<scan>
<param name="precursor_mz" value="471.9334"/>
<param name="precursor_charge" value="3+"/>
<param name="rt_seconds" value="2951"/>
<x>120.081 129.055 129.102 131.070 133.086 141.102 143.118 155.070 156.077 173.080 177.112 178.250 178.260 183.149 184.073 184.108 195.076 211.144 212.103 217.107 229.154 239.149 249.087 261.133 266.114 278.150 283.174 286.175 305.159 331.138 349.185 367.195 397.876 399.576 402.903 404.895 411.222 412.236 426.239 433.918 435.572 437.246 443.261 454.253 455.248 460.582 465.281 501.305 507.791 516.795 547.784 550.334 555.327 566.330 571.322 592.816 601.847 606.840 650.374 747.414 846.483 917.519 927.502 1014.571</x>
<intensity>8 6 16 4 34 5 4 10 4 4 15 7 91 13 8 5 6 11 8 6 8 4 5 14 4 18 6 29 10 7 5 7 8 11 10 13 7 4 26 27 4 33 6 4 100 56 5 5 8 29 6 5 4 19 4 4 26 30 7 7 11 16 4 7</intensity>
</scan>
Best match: NPAVFRDLSKPIG
Posterior probability: 0.99
Modifications: none; Calculated mass: 1412.7776 Da; Mass error: +0.5 ppm; Bonds covered: 7 of 12; Precursor neutral mass: 1412.778 Da
Annotated peaks: y3 (286.175), y5 (501.305), y8²⁺ (443.261), y9²⁺ (516.795), y10²⁺ (566.330), y11²⁺ (601.847), y12²⁺ (650.374), y12³⁺ (433.918), b2 (212.103), y9-H2O (1014.571), y9-H2O²⁺ (507.791), b2-NH3 (195.076), b3-NH3 (266.114), a2 (184.108), immonium F (120.081)

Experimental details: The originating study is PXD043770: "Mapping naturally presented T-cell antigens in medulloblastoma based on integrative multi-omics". The sample was prepared from Homo sapiens. Experimental condition: material: brain tumor tissue; clinical group: medulloblastoma; extract: HLA class II immunoprecipitation (Tü39 and L243). These are peptides measured without any protease digest. Run on Orbitrap Fusion Lumos, fragmented with HCD.